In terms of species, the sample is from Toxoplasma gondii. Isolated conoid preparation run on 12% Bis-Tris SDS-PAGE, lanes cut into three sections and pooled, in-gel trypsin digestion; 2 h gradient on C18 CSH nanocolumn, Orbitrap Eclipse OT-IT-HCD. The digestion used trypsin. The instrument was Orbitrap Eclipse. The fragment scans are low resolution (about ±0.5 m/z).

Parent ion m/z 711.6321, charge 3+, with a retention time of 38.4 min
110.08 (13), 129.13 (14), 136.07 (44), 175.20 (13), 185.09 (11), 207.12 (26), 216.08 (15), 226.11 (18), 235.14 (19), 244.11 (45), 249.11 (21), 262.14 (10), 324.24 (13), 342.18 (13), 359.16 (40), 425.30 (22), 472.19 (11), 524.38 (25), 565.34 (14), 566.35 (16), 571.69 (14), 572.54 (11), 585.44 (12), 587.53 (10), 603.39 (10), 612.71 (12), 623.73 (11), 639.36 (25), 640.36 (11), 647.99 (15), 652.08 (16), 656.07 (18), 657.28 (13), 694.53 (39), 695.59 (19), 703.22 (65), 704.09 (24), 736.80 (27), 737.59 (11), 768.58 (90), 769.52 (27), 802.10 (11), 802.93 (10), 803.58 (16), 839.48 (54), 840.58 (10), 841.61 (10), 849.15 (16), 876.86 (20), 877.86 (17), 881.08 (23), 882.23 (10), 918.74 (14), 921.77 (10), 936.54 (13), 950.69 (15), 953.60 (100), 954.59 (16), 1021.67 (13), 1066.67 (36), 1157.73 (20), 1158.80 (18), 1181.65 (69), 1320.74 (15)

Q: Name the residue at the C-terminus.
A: Arginine, i.e. R.

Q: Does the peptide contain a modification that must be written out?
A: Yes. Reportable: oxidation on M3 and oxidation on M10.

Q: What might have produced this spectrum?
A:
1. YAM(+15.99)TDPQHGM(+15.99)QFEEFNR | near certain

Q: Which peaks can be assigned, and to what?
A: 175.20 is y1 | 565.34 is y4 | 694.53 is y5 | 587.53 is y9²⁺ | 656.07 is y10²⁺ | 768.58 is y12²⁺ | 876.86 is y14²⁺ | 235.14 is b2 | 110.08 is immonium H | 136.07 is immonium Y | 695.59 is y5 iso1

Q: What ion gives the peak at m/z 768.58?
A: Ion: y12²⁺. m/z: 768.58. Corresponds to the last 12 residues (PQHGMQFEEFNR), charge 2+.

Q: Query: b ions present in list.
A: b2.

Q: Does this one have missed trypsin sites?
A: Count: 0.

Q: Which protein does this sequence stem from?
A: COPI associated protein, putative (TGME49_260500, A0A125YRL0), residues 206 to 222.